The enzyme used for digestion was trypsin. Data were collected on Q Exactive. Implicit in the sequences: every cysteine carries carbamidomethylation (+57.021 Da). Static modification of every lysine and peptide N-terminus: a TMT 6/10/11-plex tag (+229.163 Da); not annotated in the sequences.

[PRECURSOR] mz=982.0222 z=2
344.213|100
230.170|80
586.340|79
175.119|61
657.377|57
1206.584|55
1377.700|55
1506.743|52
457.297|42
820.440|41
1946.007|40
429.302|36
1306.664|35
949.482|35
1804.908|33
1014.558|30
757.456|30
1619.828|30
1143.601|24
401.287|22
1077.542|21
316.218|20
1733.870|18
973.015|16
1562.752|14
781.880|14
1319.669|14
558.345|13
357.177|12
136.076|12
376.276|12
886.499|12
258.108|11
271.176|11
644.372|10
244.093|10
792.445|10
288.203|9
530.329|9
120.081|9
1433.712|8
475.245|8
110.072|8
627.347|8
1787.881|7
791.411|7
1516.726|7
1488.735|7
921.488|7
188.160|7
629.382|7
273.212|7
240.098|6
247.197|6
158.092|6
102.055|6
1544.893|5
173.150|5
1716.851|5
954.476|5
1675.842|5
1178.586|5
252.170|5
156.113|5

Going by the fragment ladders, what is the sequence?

In neutral form, the 2+ precursor at m/z 982.0222 has a mass of 1962.030 Da.

The y-ion series, read from the C-terminus, with a start of 19.018 (water plus a proton):
y1 175.119: +156.101 = R
y2 288.203: +113.084 = L/I
y3 401.287: +113.084 = L/I
y4 530.329: +129.042 = E
y5 644.372: +114.043 = N
y6 757.456: +113.084 = L/I
y7 886.499: +129.043 = E
y8 1014.558: +128.059 = Q
y9 1143.601: +129.043 = E
y10 1306.664: +163.063 = Y
y11 1377.700: +71.036 = A
y12 1506.743: +129.043 = E
y13 1619.828: +113.085 = L/I
From the final y ion to the full peptide (MH+): 343.21 = N with the terminal +229.16

b series, N-terminal end first, starting from the mass of a proton (1.007):
b1 344.213: +343.206 = N with the terminal +229.16
b2 457.297: +113.084 = L/I
b3 586.340: +129.043 = E
b4 657.377: +71.037 = A
b5 820.440: +163.063 = Y
b6 949.482: +129.042 = E
b7 1077.542: +128.060 = Q
b8 1206.584: +129.042 = E
b9 1319.669: +113.085 = L/I
b10 1433.712: +114.043 = N
b11 1562.752: +129.040 = E
b12 1675.842: +113.090 = L/I
What remains between the final b ion and the whole peptide (MH+, less water)? 269.18 = perhaps L/I + R (order unknown)

This spectrum was matched to NIEAYEQEINEIIR, which has a computed mass of 1962.026 Da. Caveat: nothing in these steps tells L from I.

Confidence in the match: 99%
Annotated peaks: 344.213 (b1+), 230.170 (cleaved tag), 586.340 (b3+), 175.119 (y1+), 657.377 (b4+), 1206.584 (b8+), 1377.700 (y11+), 1506.743 (y12+), 457.297 (b2+), 820.440 (b5+), 429.302 (a2+), 1306.664 (y10+), 949.482 (b6+), 1014.558 (y8+), 757.456 (y6+), 1619.828 (y13+), 1143.601 (y9+), 401.287 (y3+), 1077.542 (b7+), 316.218 (a1+), 973.015 (precursor-H2O++), 1562.752 (b11+), 1319.669 (b9+), 558.345 (a3+), 357.177 (EIN internal), 136.076 (Imm-Y), 886.499 (y7+), 258.108 (EQ internal), 271.176 (y2-NH3+), 644.372 (y5+), 244.093 (NE internal), 792.445 (a5+), 288.203 (y2+), 530.329 (y4+), 1433.712 (b10+), 627.347 (y5-NH3+), 1488.735 (y12-H2O+), 921.488 (a6+), 629.382 (a4+), 240.098 (EQ-H2O internal), 158.092 (y1-NH3+), 102.055 (Imm-E), 1675.842 (b12+), 1178.586 (a8+)